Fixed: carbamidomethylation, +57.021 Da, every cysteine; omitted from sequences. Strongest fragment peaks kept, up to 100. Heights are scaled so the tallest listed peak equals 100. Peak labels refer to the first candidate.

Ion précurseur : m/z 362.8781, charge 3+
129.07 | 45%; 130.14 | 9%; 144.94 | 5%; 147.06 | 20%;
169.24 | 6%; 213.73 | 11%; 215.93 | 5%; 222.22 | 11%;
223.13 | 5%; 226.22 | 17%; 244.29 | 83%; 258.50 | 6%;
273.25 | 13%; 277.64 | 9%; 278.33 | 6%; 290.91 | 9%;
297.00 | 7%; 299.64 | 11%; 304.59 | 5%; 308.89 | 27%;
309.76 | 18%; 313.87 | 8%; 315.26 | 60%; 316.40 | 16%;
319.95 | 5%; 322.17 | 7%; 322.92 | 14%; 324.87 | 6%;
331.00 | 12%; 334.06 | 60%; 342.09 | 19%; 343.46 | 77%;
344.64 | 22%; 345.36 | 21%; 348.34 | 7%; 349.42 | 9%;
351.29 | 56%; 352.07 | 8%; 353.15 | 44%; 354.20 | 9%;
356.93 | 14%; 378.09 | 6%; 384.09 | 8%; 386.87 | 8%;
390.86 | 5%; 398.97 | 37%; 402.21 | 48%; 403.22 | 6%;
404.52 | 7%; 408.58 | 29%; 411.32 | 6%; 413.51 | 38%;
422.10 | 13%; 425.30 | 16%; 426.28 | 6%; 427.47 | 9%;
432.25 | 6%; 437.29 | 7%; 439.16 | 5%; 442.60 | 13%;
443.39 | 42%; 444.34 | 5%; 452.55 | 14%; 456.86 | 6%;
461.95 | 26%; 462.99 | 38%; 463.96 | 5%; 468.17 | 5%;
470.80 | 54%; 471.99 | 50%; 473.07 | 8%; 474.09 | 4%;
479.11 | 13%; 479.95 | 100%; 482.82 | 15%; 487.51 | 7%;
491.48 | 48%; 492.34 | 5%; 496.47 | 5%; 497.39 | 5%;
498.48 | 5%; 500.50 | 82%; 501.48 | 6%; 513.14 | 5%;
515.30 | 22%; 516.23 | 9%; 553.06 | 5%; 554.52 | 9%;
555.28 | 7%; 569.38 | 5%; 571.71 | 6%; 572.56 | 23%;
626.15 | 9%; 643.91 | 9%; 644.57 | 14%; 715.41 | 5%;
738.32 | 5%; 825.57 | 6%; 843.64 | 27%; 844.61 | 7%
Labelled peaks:
- 147.06: y1+
- 244.29: y2+
- 315.26: y3+
- 443.39: y4+
- 572.56: y5+
- 343.46: y6++
- 500.50: y9++
- 334.06: y9+++
- 273.25: b3+
- 402.21: b4+
- 515.30: b5+
- 644.57: b6+
- 322.92: b6++
- 386.87: b7++
- 843.64: b8+
- 470.80: b9++
- 226.22: y2-H2O+
- 425.30: y4-H2O+
- 413.51: b8-H2O++
- 461.95: b9-H2O++
- 403.22: b4+ iso1
- 426.28: y4-H2O+ iso1
- 444.34: y4+ iso1
- 516.23: b5+ iso1
- 844.61: b8+ iso1
First choice: SGKELEKAPK (99%)
Mods: none
Calculated mass: 1085.6081 Da
Matched intensity: 43%
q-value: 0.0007
Measured neutral mass: 1085.612 Da

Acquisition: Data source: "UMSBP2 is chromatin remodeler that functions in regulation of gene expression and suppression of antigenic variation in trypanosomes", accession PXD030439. Origin (species): Trypanosoma brucei. Sample details: material: cell lysate; treatment: affinity pull-down with TbUMSBP2 bait; extract: high-salt eluate, SDS-PAGE gel band, tryptic digest. Protease for the digest: trypsin. Measured on LTQ Orbitrap (CID). Fragment tolerance: 0.5 m/z.